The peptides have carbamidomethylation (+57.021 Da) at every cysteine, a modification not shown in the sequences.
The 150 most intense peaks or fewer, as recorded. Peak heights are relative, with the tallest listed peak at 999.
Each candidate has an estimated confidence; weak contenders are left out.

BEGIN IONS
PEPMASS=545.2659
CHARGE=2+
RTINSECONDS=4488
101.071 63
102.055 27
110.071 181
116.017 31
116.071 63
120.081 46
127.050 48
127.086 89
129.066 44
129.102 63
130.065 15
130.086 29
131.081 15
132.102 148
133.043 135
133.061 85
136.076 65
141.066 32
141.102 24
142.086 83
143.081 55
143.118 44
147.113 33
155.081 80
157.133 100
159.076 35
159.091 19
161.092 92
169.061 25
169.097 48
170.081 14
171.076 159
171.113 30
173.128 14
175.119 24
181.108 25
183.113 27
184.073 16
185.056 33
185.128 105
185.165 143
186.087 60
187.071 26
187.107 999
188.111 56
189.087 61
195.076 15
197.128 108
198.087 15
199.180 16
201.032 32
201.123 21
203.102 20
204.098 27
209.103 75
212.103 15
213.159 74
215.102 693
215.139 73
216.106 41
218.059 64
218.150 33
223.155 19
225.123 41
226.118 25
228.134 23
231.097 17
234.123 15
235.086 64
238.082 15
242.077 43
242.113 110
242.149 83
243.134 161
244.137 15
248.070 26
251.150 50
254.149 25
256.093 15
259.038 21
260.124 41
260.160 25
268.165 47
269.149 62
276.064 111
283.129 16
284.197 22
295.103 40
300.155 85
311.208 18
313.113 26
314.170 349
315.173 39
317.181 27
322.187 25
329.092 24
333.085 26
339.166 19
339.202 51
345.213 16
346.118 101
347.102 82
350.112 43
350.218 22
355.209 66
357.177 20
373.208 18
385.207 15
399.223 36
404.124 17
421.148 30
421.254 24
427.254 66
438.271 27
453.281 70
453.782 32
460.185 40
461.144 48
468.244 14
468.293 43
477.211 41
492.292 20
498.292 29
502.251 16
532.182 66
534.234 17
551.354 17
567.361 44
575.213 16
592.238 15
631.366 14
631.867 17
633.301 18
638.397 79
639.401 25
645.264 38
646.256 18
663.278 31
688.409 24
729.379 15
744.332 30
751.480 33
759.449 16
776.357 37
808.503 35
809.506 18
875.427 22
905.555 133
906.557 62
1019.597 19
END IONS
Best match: DVVIADCGQL
Match probability: 99%
Mods: only the fixed ones
Molecular formula: C45H76N12O17S
Precursor error: +0.0 ppm
Share of listed intensity explained: 42%
Bond coverage: 8 of 9
From protein: Peptidyl-prolyl cis-trans isomerase (Bm9806, A0A0K0K0J4)
Position in protein: 162-171
Taxon: Brugia malayi
Measured neutral mass: 1088.517 Da
Order not fixed by the main ion series: D1-V2
Matched peaks: a2 at 187.107 | b2 at 215.102 | b3 at 314.170 | y2-NH3 at 243.134 | y1 at 132.102 | immonium C(cam) at 133.043 | int. CGQ at 346.118 | y3-NH3 at 300.155 | y2-H2O at 242.149 | int. ADC at 347.102 | b4 at 427.254 | immonium Q at 101.071 | a2 isotope at 188.111 | int. DCGQ at 461.144 | b2 isotope at 216.106 | y4 at 477.211 | y4-NH3 at 460.185 | b3 isotope at 315.173 | y6-H2O at 645.264 | y7 at 776.357 | int. VIAD at 399.223 | y6 at 663.278 | b5 at 498.292 | y3 at 317.181 | int. DCG at 333.085 | y2 at 260.160 | int. VIA at 284.197 | y8 at 875.427 | y6-NH3 at 646.256 | int. ADCG at 404.124 | y5-NH3 at 575.213 | y2-NH3 isotope at 244.137 | y5 at 592.238

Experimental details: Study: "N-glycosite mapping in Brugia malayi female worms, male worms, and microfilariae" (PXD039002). Sample species: Brugia malayi. Sample details: material: microfilariae; time: microfilariae; treatment: PNGase F deglycosylation in 18O water; extract: total tryptic peptides (no enrichment). Digestion: trypsin. Setup: Q Exactive, HCD.